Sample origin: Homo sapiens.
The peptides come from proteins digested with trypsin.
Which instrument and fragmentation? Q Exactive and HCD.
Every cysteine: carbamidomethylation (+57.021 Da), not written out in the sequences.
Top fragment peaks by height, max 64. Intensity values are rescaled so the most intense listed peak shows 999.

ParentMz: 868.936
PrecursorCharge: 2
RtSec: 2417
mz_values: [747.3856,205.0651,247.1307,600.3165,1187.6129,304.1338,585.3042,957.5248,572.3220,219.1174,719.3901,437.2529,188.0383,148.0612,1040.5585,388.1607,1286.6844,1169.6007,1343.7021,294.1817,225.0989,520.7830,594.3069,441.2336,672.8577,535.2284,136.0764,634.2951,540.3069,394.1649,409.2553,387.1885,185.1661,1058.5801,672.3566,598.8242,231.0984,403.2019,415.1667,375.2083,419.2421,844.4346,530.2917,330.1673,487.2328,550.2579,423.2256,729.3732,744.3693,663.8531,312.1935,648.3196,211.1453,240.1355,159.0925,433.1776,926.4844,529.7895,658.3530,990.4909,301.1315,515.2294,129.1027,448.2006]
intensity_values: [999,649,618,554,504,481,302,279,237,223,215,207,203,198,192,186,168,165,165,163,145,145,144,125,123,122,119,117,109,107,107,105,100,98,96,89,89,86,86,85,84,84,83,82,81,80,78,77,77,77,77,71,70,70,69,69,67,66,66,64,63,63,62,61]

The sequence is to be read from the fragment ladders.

The precursor's neutral mass is 1735.857 Da, given m/z 868.936 and charge 2+.

Start at 19.018 (water plus a proton) and follow the y series from the C-terminus:
y1 148.0612: +129.0434 = E
y2 247.1307: +99.0695 = V
y3 394.1649: +147.0342 = M(+15.99)
y ion 550.2579: +156.0930 = a gap consistent with R, or G + V
y ion 990.4909: +440.2330 = unidentified residues
Gap between the last y ion and the whole peptide (MH+): 746.37 = unidentified residues

We read the b series from the N-terminus, starting from a proton (1.007):
b ion 437.2529: +436.2456 = unidentified residues
b ion 600.3165: +163.0636 = Y
b ion 747.3856: +147.0691 = F
b ion 844.4346: +97.0490 = P
b ion 957.5248: +113.0902 = L/I
b ion 1058.5801: +101.0553 = T
b ion 1187.6129: +129.0328 = E
b ion 1286.6844: +99.0715 = V
b ion 1343.7021: +57.0177 = G
Beyond the last b ion, up to the whole peptide (MH+, less water): 375.15 = unidentified residues

That gives [gap 436.2456]YFPLTEVGM[Oxidation]VE; these steps do not settle the rest. Read L as L or I.

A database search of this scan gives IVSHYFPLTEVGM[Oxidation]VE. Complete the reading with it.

IVSH accounts for the 436.2456 gap (calc. 436.243).
The peptide's calculated mass is 1735.849 Da.

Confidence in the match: near certain, 99%
Ion assignments: 148.0612 y1, 247.1307 y2, 394.1649 y3, 550.2579 y5, 990.4909 y9, 437.2529 b4, 600.3165 b5, 747.3856 b6, 844.4346 b7, 957.5248 b8, 1058.5801 b9, 529.7895 b9^2+, 1187.6129 b10, 594.3069 b10^2+, 1286.6844 b11, 1343.7021 b12, 672.3566 b12^2+, 330.1673 y3-64, 387.1885 y4-64, 433.1776 y4-18, 926.4844 y9-64, 419.2421 b4-18, 729.3732 b6-18, 1040.5585 b9-18, 520.7830 b9-18^2+, 1169.6007 b10-18, 585.3042 b10-18^2+, 185.1661 a2, 409.2553 a4, 572.3220 a5, 719.3901 a6, 205.0651 int(GM[Oxidation]), 211.1453 int(PL), 225.0989 int(SH), 231.0984 int(TE), 294.1817 int(PLT-18), 301.1315 int(HY), 304.1338 int(VGM[Oxidation]), 312.1935 int(PLT), 388.1607 int(SHY), 403.2019 int(VGM[Oxidation]V), 441.2336 int(PLTE), 448.2006 int(HYF), 487.2328 int(VSHY), 535.2284 int(SHYF), 540.3069 int(PLTEV), 136.0764 imm Y, 530.2917 b9^2+ 13C, 672.8577 b12^2+ 13C